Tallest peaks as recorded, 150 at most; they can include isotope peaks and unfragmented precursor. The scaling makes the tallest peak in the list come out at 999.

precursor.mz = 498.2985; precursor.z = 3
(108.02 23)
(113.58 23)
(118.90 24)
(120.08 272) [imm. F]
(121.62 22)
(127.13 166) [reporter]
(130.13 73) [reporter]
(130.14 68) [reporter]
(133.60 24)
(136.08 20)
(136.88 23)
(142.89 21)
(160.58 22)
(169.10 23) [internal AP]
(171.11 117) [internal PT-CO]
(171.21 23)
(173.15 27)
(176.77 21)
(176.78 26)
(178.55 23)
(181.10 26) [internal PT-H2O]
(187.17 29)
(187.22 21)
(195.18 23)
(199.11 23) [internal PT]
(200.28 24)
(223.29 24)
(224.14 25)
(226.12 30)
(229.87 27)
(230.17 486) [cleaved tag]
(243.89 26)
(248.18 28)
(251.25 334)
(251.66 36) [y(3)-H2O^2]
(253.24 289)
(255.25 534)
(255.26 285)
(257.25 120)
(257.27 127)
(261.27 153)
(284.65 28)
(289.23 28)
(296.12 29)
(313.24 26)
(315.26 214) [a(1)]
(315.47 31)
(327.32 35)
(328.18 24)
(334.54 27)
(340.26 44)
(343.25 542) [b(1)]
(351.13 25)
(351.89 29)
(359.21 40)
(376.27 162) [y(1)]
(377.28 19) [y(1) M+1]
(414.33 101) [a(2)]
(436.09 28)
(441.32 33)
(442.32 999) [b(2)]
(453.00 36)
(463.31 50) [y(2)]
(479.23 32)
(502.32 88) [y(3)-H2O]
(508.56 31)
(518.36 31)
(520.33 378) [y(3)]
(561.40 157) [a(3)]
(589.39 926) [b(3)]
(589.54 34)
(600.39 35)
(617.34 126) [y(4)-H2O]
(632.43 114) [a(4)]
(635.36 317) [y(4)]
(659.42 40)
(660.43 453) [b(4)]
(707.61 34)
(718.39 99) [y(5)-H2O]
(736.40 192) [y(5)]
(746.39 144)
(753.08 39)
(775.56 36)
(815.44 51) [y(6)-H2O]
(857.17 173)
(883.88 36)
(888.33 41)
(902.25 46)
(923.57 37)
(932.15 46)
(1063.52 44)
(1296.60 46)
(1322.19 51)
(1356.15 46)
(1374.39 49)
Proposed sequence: (tmt)-LVFAPTDGSK(tmt)
Estimated confidence: confident
Calculated monoisotopic mass: 1491.8703 Da
Precursor mass error: +2.3 ppm
Share of listed intensity explained: 61%
Backbone bonds with an ion: 9 of 9
From protein: Isocitrate dehydrogenase [NADP] (A0A3Q2DA04)
Position in protein: 196-205
Organism: Cyprinodon variegatus

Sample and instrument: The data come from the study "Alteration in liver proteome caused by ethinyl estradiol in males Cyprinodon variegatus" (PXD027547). The sample was sourced from Cyprinodon variegatus. Conditions of this sample: run type: fraction series; material: liver; sex: male; TMT mix: 5 ethinyl estradiol 100 ng/L pools and 5 solvent control (DMSO) pools; time: 7 days exposure. Proteins were proteolysed with trypsin. The data come from LTQ Orbitrap Elite.